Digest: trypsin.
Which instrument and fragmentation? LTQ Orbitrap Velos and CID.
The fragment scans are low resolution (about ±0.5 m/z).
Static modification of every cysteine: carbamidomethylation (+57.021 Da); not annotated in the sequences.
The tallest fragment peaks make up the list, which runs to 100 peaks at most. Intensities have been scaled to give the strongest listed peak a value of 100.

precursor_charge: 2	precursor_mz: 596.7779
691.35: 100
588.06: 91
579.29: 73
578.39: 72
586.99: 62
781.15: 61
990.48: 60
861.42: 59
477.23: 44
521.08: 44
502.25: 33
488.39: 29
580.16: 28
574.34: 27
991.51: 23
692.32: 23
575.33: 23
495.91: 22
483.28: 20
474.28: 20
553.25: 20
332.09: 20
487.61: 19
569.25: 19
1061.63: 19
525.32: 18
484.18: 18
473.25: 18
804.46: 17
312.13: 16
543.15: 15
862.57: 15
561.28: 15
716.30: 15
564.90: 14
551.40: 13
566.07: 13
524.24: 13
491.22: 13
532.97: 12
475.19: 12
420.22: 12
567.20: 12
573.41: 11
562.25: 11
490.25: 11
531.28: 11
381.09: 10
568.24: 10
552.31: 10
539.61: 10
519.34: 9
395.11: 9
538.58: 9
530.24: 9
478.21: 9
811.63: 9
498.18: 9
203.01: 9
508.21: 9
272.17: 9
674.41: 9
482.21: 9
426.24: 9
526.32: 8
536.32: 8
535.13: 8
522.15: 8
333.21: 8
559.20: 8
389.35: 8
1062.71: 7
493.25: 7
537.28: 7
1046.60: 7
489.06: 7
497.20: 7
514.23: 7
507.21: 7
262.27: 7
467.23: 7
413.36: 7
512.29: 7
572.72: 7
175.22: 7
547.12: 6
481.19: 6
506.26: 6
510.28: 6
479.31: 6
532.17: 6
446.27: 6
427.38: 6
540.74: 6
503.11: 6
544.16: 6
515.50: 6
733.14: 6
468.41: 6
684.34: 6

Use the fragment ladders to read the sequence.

Since the precursor at m/z 596.7779 has charge 2+, its neutral mass is 1191.541 Da.

Stepping through the y ions from the C-terminus, beginning from water plus a proton (19.018):
y2 262.27: +243.25 = a gap, perhaps D + K/Q, or E + N, or G + W, or R + S
y3 333.21: +70.94 = A
y4 420.22: +87.01 = S
y5 477.23: +57.01 = G
y7 691.35: +214.12 = a gap, perhaps D + V, or L/I + T
y8 804.46: +113.11 = L/I
y9 861.42: +56.96 = G
y10 990.48: +129.06 = E
y11 1061.63: +71.15 = A
What is left from the last y ion to MH+: 130.92 = M

b ions: N-terminus first, starting mass one proton (1.007):
b2 203.01: +202.00 = a gap, perhaps A + M, or D + S, or T + T
b3 332.09: +129.08 = E
b5 502.25: +170.16 = a gap, perhaps A + V, or G + L/I
b7 716.30: +214.05 = a gap, perhaps D + V, or L/I + T

Partial sequence: MAEGL[214.05]GSA[243.25]. L = Leu or Ile.

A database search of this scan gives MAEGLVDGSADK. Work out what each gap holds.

VD weighs 214.095, for the gap of 214.05.
DK weighs 243.122, for the gap of 243.25.
Whole peptide: calculated 1191.544 Da, measured 1191.541.

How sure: 99%
Fragment matches: {"691.35": "y7", "588.06": "p-H2O^2", "990.48": "y10", "861.42": "y9", "477.23": "y5", "502.25": "b5", "991.51": "y10 iso1", "692.32": "y7 iso1", "495.91": "y10^2", "474.28": "a5", "332.09": "b3", "1061.63": "y11", "804.46": "y8", "862.57": "y9 iso1", "716.30": "b7", "420.22": "y4", "531.28": "y11^2", "478.21": "y5 iso1", "203.01": "b2", "333.21": "y3", "1062.71": "y11 iso1", "262.27": "y2", "175.22": "a2", "503.11": "b5 iso1"}